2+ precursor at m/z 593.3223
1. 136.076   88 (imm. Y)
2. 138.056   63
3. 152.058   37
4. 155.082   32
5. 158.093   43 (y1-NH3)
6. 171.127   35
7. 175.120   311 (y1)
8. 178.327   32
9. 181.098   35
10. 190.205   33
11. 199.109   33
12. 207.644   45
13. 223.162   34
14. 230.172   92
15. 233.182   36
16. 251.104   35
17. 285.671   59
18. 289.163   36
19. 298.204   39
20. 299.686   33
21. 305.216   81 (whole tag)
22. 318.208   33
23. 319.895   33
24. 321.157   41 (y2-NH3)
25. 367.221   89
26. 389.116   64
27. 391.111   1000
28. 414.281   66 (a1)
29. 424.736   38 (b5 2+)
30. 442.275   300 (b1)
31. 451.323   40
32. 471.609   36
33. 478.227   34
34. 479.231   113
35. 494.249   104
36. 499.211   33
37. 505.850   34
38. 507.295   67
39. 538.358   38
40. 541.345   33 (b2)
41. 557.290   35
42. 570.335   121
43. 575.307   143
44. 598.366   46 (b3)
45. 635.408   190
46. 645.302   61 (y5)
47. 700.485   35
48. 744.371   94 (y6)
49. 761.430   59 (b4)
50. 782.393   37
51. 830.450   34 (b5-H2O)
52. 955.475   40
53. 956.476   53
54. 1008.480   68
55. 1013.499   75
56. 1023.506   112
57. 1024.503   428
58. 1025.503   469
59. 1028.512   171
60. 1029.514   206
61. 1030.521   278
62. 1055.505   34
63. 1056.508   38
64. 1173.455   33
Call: [+304.2071]-HVGYSYR
Reliability: 99%
Close rivals: none
PTMs: a TMTpro tag on the N-terminus
Formula: C48[13C]7H81N13[15N]2O14
Mass error: +3.2 ppm
Matched intensity: 21%
Backbone bonds with an ion: 6 of 6
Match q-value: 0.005
Protein match: Glutamate receptor 1 (Gria1, P23818)
Location: 449-455
Species: Mus musculus
Neutral mass: 1184.630 Da

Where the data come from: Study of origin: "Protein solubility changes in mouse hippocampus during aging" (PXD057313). Material from Mus musculus was analysed. The digesting enzyme was trypsin. Mass spectrometer Orbitrap Exploris 480, fragmentation HCD.